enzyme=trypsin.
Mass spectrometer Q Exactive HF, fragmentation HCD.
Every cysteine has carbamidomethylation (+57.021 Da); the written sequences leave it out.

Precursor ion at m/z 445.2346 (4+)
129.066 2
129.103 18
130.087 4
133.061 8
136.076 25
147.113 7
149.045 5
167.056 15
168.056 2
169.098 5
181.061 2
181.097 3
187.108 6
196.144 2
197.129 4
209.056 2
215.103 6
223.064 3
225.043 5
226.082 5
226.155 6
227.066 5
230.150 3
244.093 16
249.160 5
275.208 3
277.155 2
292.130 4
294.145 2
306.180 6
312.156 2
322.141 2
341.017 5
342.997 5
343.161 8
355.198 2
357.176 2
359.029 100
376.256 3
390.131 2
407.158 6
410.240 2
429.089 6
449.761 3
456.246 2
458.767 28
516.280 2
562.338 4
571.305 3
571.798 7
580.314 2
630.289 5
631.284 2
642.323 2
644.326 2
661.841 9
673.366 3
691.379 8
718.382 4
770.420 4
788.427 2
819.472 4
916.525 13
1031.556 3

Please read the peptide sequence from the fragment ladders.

The precursor at m/z 445.2346 with charge 4+ has a neutral mass of 1776.909 Da.

In the y series, reading runs from the C-terminus and begins at water plus a proton (19.018):
y1 147.113: +128.095 = K
y2 275.208: +128.095 = K
y3 376.256: +101.048 = T
y4 562.338: +186.082 = W
y5 691.379: +129.041 = E
y6 819.472: +128.093 = K
y7 916.525: +97.053 = P
y8 1031.556: +115.031 = D
Last y ion to whole peptide (MH+): 746.36 = a gap that this step does not resolve

Series: b; read from: N-terminus; start: a proton (1.007):
b2 215.103: +214.096 = maybe D + V; order not shown
b3 343.161: +128.058 = Q
b4 456.246: +113.085 = L/I

From b 456.246, y 1031.556 and the neutral mass: 291.12 = maybe Q + Y; order not shown

Together the steps give [214.096]QL[291.12]DPKEWTKK, with each open stretch written as its mass. I and L are not distinguished.

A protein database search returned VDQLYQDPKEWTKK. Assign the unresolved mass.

The gap of 214.096 is VD, calculated 214.095.
The gap of 291.12 is YQ, calculated 291.122.
Calculated mass 1776.905 Da; observed 1776.909 Da.

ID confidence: near certain, 99%
Assignments:
  458.767 y7²⁺
  136.076 immonium Y
  129.103 y1-H2O
  916.525 y7
  661.841 y10²⁺
  691.379 y5
  343.161 b3
  571.798 y9-NH3²⁺
  147.113 y1
  187.108 a2
  306.180 y7³⁺
  407.158 internal YQD
  215.103 b2
  130.087 y1-NH3
  770.420 internal PKEWTK
  819.472 y6
  562.338 y4
  718.382 y11²⁺
  275.208 y2
  1031.556 y8
  571.305 y9-H2O²⁺
  376.256 y3
  449.761 y7-H2O²⁺
  673.366 y5-H2O
  410.240 y6²⁺
  642.323 internal PKEWT
  357.176 internal DQL
  355.198 internal PKE
  516.280 y8²⁺
  580.314 y9²⁺
  456.246 b4